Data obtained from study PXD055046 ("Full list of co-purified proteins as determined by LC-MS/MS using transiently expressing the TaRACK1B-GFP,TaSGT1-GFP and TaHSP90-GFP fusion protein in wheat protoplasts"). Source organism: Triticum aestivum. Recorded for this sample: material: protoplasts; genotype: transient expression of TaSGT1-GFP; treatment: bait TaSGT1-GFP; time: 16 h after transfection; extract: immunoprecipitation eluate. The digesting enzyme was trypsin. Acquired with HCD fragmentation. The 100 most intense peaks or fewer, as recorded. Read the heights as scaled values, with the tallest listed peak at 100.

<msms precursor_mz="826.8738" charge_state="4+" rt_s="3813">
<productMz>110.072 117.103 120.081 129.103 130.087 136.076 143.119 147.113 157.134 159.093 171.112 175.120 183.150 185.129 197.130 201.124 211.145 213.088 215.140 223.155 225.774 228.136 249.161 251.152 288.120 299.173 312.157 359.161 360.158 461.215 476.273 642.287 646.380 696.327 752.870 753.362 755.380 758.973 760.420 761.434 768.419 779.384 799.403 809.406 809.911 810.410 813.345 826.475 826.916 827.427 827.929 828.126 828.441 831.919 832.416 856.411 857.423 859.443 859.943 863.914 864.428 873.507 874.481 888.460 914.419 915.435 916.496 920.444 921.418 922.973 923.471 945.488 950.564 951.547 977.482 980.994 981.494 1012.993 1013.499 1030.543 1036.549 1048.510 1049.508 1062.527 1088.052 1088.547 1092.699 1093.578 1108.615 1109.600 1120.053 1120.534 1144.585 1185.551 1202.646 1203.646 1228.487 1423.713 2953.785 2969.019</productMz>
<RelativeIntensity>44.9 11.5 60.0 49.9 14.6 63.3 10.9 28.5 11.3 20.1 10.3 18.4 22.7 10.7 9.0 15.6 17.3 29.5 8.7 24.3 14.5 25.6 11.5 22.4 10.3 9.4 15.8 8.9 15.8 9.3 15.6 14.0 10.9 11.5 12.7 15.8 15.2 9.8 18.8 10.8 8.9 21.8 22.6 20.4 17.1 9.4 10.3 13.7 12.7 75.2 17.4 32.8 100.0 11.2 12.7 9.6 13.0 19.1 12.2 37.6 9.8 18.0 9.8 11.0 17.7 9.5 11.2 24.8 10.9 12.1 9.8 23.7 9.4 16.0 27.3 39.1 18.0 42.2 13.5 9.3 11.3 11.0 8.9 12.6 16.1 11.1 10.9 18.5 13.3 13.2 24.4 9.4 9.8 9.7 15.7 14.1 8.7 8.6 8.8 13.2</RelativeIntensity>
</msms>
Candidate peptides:
  GSHMWDVDGNEYIDYVGSWGPAIIGHADDK - 90%
Precursor mass error: +2.8 ppm; Matched intensity: 18%; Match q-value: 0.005; Observed mass: 3303.466 Da
Interpreted peaks:
110.072 H immonium
129.103 y1-H2O
130.087 y1-NH3
136.076 Y immonium
147.113 y1
159.093 W immonium
359.161 y3-H2O
642.287 y6
755.380 y7
813.345 b7
864.428 y24^3+
1036.549 y10
1093.578 y11
1228.487 b11
1423.713 y14